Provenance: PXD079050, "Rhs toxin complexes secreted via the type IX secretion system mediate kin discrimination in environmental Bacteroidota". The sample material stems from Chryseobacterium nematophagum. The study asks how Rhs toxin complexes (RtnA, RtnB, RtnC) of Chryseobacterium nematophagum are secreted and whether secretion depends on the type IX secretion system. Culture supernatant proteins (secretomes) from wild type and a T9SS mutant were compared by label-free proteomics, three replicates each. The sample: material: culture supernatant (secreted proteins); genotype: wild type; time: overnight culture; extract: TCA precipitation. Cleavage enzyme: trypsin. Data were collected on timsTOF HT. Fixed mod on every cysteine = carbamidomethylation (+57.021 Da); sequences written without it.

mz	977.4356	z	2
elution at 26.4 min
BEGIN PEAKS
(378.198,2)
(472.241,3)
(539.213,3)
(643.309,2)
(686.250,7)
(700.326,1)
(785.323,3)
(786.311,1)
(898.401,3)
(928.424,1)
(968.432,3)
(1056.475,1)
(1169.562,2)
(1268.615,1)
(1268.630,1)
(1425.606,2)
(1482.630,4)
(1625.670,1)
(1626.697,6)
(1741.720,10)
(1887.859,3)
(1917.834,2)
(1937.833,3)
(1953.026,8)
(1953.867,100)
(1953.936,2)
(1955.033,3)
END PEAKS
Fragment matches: no assignments
Possible identities: no reliable match